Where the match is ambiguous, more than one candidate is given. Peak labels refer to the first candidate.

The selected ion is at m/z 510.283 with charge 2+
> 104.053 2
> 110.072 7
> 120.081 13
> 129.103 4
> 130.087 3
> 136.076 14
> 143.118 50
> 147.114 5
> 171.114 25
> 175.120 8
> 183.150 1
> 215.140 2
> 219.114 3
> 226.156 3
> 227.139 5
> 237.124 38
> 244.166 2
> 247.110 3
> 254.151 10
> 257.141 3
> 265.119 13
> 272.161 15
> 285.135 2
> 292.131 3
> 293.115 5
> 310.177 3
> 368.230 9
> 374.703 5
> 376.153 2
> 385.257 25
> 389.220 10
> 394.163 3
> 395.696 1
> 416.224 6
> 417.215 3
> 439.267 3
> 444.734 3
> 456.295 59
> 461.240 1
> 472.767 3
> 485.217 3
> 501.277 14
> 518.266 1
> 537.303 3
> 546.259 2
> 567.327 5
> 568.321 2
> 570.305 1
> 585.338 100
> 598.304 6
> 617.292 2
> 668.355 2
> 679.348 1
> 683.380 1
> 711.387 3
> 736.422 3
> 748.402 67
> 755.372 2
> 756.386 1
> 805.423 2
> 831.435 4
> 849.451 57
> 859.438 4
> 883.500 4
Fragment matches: 175.120: y1 +R | 385.257: y3 +PI | 456.295: y4 +A | 585.338: y5 +E | 748.402: y6 +Y | 374.703: y6++ | 849.451: y7 +T | 171.114: b2 +GL | 272.161: b3 +T | 368.230: y3-NH3 | 439.267: y4-NH3 | 567.327: y5-H2O | 831.435: y7-H2O | 416.224: y7-H2O++ | 472.767: y8-H2O++ | 254.151: b3-H2O | 417.215: b4-H2O | 546.259: b5-H2O | 617.292: b6-H2O | 143.118: a2 | 244.166: a3 | 501.277: parent-H2O++ | 215.140: internal-LT | 237.124: internal-TY-CO | 247.110: internal-TY-H2O | 265.119: internal-TY | 293.115: internal-YE | 376.153: internal-TYE-H2O | 394.163: internal-TYE | 136.076: imm(Y)
Assignment: GLTYEAPIR
Certainty: high
Close rivals: n/a
Modifications: none
Calculated mass: 1018.5447 Da
Share of listed intensity explained: 83%
Cleavages seen: 6 of 8
Stretches of unproven order: G1-L2, P7-I8
Apparently also in the isolation window: HFAELIYK, 2+, precursor 510.78. Ions: 147.114: y1 | 285.135: b2 | 310.177: y2 | 485.217: b4 | 598.304: b5 | 711.387: b6 | 736.422: y6 | 883.500: y7

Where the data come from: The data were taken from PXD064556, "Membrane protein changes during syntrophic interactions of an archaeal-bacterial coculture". The study covers Nitratidesulfovibrio vulgaris str. Hildenborough and Methanococcus maripaludis S2. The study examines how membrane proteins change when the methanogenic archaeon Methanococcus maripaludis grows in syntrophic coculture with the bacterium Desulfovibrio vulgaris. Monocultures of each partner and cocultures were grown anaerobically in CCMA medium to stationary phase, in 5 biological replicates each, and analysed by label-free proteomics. Sample details: material: whole cells; medium: CCMA medium, anaerobic, 37 °C; time: stationary phase. Proteins were digested with trypsin. Tandem mass spectra were obtained on Orbitrap Exploris 480 by means of HCD fragmentation.